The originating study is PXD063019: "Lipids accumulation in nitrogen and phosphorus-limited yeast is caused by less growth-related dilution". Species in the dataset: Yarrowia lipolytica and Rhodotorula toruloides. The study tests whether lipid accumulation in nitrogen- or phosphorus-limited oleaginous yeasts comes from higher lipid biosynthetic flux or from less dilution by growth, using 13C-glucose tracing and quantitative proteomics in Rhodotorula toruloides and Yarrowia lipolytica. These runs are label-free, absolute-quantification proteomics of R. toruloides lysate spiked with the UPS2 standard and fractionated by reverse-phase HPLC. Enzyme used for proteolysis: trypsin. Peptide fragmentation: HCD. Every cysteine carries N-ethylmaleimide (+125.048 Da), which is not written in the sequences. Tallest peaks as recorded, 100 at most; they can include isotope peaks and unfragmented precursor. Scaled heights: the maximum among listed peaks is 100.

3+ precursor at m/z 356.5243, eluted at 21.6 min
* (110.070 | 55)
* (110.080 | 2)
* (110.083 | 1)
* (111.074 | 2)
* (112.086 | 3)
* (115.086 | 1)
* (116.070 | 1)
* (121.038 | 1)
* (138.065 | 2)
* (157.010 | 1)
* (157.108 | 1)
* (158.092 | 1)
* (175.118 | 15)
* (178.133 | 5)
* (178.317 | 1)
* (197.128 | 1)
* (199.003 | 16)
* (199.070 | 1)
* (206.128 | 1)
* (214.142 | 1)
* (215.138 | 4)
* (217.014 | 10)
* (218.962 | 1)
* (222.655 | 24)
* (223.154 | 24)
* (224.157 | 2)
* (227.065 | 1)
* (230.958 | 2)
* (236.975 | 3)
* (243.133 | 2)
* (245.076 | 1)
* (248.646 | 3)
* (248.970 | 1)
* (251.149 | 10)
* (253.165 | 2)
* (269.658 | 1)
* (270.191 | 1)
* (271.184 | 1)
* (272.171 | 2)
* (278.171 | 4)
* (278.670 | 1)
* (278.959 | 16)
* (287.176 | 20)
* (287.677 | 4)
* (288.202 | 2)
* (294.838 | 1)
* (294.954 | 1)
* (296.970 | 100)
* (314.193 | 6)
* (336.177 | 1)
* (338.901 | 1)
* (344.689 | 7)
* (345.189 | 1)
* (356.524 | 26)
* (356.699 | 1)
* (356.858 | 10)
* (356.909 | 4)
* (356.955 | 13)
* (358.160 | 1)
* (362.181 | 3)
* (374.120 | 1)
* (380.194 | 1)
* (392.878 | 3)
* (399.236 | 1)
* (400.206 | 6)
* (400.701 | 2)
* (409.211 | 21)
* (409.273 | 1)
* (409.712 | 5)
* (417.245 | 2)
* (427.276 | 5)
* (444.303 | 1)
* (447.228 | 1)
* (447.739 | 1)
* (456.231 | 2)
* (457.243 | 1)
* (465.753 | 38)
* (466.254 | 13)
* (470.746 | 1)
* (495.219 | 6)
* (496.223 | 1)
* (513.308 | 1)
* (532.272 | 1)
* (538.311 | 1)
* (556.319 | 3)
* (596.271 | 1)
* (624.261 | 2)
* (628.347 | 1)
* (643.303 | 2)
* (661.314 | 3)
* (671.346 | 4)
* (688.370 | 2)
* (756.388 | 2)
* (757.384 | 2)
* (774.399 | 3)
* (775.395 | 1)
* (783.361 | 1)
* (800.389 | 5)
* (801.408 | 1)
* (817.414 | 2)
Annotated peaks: y1 at 175.118; y3 at 444.303; y3^2 at 222.655; y4^2 at 287.176; y5 at 688.370; y5^2 at 344.689; y6 at 817.414; y6^2 at 409.211; y7^2 at 465.753; b2 at 251.149; b3 at 380.194; b4 at 495.219; b5 at 624.261; b7^2 at 447.228; y1-H2O at 157.108; y1-NH3 at 158.092; y2-NH3 at 314.193; y3-NH3 at 427.276; y3-NH3^2 at 214.142; y4-NH3 at 556.319; y4-H2O^2 at 278.171; y5-NH3 at 671.346; y5-NH3^2 at 336.177; y6-NH3 at 800.389; y6-H2O^2 at 400.206; y6-NH3^2 at 400.701; y7-NH3^2 at 457.243; b3-H2O at 362.181; a2 at 223.154; precursor^3 at 356.524; internal-IE-CO at 215.138; internal-ED-H2O at 227.065; internal-IE at 243.133; internal-ED at 245.076; internal-LR at 270.191; internal-IED at 358.160; internal-EDE at 374.120; internal-ELR at 399.236; immonium H at 110.070; immonium R-NH3 at 112.086; immonium H 13C at 111.074; a2 13C at 224.157; y4-H2O^2 13C at 278.670; y4^2 13C at 287.677; y5^2 13C at 345.189; precursor^3 13C at 356.858; y6^2 13C at 409.712; y7^2 13C at 466.254; b4 13C at 496.223
Ranked matches: {"HIEDELRR": "very high"}
Chemical formula: C44H74N16O15 | Error: -0.8 ppm | Share of listed intensity explained: 61% | Backbone bonds with an ion: 6 of 7 | Neutral mass: 1066.551 Da | Residues whose order the peaks leave open: L6-R7